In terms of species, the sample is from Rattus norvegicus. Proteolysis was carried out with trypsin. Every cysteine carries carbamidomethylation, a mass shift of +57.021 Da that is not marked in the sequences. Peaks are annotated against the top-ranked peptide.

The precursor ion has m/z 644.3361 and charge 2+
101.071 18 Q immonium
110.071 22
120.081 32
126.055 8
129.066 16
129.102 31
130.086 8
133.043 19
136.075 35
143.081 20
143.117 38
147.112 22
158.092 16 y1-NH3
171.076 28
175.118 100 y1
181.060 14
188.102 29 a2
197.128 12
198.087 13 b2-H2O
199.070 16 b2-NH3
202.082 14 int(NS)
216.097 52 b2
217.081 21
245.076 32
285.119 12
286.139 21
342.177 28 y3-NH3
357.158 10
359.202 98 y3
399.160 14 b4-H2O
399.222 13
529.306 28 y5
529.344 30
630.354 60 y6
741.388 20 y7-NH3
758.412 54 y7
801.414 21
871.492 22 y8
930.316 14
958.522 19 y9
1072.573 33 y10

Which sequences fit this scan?
NTNSLQTGIPSR
Reliability: 99%
Could also be: none in contention

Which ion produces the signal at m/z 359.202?
At m/z 359.202: y3, corresponding to the last 3 residues (PSR), charge 1+.

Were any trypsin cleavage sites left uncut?
There are none.